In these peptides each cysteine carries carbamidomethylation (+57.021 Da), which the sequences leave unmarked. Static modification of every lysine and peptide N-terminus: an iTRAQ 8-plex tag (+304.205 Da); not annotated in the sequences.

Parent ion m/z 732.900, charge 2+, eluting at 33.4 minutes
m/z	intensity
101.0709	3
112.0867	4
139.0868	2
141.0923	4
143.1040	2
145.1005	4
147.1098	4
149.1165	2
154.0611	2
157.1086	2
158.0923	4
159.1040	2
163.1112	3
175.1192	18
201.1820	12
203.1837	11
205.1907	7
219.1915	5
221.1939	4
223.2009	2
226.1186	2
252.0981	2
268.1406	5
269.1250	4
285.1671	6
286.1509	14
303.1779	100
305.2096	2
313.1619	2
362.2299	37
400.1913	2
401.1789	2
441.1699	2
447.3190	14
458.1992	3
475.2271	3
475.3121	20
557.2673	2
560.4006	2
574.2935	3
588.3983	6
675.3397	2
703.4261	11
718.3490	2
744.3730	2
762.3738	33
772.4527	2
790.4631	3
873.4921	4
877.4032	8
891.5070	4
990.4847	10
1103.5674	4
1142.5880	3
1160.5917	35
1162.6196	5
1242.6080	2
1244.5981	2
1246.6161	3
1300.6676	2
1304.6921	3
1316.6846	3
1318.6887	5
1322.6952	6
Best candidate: GIIDSTVGDQR (0.99)
Modified residues: only the fixed ones
Molecular formula: C54[13C]7H105N18[15N]O22
Calculated mass: 1463.7887 Da
Cleavages seen: 9 of 10
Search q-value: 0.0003
Species: Capra hircus
Measured neutral mass: 1463.785 Da
Stretches of unproven order: G8-D9
Peak identities: 175.1192 -> y1, 303.1779 -> y2, 475.2271 -> y4, 574.2935 -> y5, 675.3397 -> y6, 762.3738 -> y7, 877.4032 -> y8, 990.4847 -> y9, 1103.5674 -> y10, 362.2299 -> b1, 475.3121 -> b2, 588.3983 -> b3, 703.4261 -> b4, 790.4631 -> b5, 891.5070 -> b6, 1162.6196 -> b9, 157.1086 -> y1-H2O, 158.0923 -> y1-NH3, 285.1671 -> y2-H2O, 286.1509 -> y2-NH3, 400.1913 -> y3-H2O, 401.1789 -> y3-NH3, 458.1992 -> y4-NH3, 557.2673 -> y5-NH3, 744.3730 -> y7-H2O, 772.4527 -> b5-H2O, 873.4921 -> b6-H2O, 447.3190 -> a2, 560.4006 -> a3, 101.0709 -> Q immonium, 112.0867 -> R-NH3 immonium, 305.2096 -> intact tag

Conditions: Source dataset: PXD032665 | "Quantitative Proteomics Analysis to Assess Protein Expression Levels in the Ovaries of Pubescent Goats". Taxon: Capra hircus. The sample: strain: Anhui white goat; material: ovary; itraq mix: prepubertal and pubertal ovaries. Enzymatic digestion was performed using trypsin. Analysis was carried out on Q Exactive HF.